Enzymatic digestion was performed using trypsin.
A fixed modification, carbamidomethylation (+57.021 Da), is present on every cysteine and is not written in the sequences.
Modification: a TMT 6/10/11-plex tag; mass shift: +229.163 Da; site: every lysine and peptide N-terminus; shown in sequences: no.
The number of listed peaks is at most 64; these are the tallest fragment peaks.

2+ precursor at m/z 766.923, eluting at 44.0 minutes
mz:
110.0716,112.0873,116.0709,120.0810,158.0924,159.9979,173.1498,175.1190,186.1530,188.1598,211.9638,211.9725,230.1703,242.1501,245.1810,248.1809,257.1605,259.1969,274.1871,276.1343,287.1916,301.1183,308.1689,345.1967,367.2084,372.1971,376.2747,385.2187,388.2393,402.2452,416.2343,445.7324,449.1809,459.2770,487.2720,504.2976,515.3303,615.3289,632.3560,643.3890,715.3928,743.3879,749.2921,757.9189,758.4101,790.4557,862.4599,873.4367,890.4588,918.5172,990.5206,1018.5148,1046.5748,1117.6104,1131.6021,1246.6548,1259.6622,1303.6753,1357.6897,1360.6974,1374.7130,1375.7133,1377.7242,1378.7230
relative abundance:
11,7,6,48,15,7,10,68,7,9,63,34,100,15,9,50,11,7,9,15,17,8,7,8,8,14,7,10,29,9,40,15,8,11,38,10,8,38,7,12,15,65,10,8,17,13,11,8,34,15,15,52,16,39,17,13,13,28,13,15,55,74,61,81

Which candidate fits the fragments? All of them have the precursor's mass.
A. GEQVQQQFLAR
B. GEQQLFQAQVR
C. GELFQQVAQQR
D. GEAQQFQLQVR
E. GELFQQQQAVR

D
Count of matched b and y ions: 5 for A, 9 for B, 5 for C, 19 for D and 7 for E.

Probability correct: 99%
Identified fragments:
m/z 175.12: y1
m/z 274.19: y2
m/z 402.25: y3
m/z 515.33: y4
m/z 643.39: y5
m/z 790.46: y6
m/z 918.52: y7
m/z 1046.57: y8
m/z 1117.61: y9
m/z 1246.65: y10
m/z 287.19: b1
m/z 416.23: b2
m/z 487.27: b3
m/z 615.33: b4
m/z 743.39: b5
m/z 890.46: b6
m/z 1018.51: b7
m/z 1131.60: b8
m/z 1259.66: b9
m/z 158.09: y1-NH3
m/z 257.16: y2-NH3
m/z 385.22: y3-NH3
m/z 873.44: b6-NH3
m/z 259.20: a1
m/z 388.24: a2
m/z 459.28: a3
m/z 715.39: a5
m/z 862.46: a6
m/z 990.52: a7
m/z 757.92: prec-H2O(2+)
m/z 758.41: prec-NH3(2+)
m/z 242.15: internal QL
m/z 276.13: internal QF
m/z 112.09: Imm-R-NH3
m/z 120.08: Imm-F
m/z 230.17: intact tag